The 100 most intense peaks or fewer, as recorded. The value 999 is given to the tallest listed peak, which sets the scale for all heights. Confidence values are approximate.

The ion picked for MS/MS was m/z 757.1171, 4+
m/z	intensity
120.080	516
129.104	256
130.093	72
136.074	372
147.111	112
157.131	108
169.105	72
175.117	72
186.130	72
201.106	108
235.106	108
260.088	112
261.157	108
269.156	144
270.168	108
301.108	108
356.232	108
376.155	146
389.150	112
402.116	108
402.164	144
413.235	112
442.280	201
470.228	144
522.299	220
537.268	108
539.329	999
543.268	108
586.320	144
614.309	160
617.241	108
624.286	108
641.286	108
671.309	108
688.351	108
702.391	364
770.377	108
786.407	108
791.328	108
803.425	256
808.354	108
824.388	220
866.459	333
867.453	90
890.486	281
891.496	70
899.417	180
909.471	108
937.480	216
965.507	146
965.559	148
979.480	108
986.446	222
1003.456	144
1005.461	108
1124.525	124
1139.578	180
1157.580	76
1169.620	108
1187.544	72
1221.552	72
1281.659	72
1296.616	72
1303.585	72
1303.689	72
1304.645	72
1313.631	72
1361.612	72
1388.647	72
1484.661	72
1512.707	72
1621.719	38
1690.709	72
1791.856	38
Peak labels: 120.080 [F immonium], 136.074 [Y immonium], 175.117 [y1], 260.088 [b3], 270.168 [y5^2+], 376.155 [internal-VEM[Oxidation]], 389.150 [internal-C[Carbamidomethyl]VE], 402.164 [b5], 413.235 [internal-AIVE], 442.280 [y4], 522.299 [y5-NH3], 539.329 [y5], 586.320 [a7], 614.309 [b7], 617.241 [internal-PMC[Carbamidomethyl]VE], 702.391 [y6], 786.407 [y7-NH3], 803.425 [y7], 890.486 [y8], 891.496 [y8 isotope], 986.446 [b19-NH3^2+], 1003.456 [b10], 1388.647 [b26-H2O^2+], 1512.707 [y13]
Leading candidate: SGDAAIVEM[Oxidation]IPGKPMC[Carbamidomethyl]VESFSTYPPLGR
Match confidence: 70%
Could also be: SGDAAIVEMIPGKPM[Oxidation]C[Carbamidomethyl]VESFSTYPPLGR (prob. 20%)
Too few site-determining ions to place the modification firmly.

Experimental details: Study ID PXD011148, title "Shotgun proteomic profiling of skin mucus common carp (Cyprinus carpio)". Species: Cyprinus carpio. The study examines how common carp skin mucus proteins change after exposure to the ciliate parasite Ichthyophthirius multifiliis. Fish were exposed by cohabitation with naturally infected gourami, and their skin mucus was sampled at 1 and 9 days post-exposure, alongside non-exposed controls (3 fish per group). Sample details: material: skin mucus; treatment: Ichthyophthirius multifiliis exposure by cohabitation; time: 9 days post-exposure; group: exposed 9 days. Enzyme used for proteolysis: trypsin. Run on TripleTOF 5600.